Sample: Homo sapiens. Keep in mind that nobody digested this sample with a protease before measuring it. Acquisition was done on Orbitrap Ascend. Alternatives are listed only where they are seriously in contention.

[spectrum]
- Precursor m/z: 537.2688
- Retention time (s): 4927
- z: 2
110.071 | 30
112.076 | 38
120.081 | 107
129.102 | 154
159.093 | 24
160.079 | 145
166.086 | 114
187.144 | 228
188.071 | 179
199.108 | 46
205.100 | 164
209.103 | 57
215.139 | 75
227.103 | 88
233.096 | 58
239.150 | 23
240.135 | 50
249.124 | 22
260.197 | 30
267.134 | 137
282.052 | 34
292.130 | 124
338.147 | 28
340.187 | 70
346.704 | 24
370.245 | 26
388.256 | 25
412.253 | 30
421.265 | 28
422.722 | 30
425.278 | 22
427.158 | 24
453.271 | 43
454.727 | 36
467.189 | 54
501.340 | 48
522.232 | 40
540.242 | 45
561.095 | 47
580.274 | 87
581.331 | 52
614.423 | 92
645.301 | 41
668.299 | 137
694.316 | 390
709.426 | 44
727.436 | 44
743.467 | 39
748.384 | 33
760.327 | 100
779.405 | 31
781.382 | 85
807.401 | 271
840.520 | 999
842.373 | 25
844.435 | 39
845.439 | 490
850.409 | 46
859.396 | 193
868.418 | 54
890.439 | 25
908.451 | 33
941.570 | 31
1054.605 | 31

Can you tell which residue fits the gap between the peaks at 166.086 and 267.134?
The difference is 101.048, which corresponds to threonine (T), residue mass 101.048.

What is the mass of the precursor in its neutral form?
That works out to 1072.523 Da: (m/z − 1.00728) × 2.

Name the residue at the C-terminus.
Residue: phenylalanine (F).

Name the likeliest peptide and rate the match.
AHEEINITF (confident)

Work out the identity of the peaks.
m/z 110.07: immonium H
m/z 120.08: immonium F
m/z 166.09: y1
m/z 209.10: b2
m/z 249.12: y2-H2O
m/z 267.13: y2
m/z 338.15: b3
m/z 454.73: b8++
m/z 467.19: b4
m/z 580.27: b5
m/z 694.32: b6
m/z 779.41: a7
m/z 807.40: b7
m/z 890.44: b8-H2O
m/z 908.45: b8
Likely co-fragmented peptide: MTPEIIQKL, 2+, precursor 536.81. Ions: b2 233.10, y2 260.20, y3 388.26, y4 501.34, y5 614.42, y6 743.47, y7 840.52, y8 941.57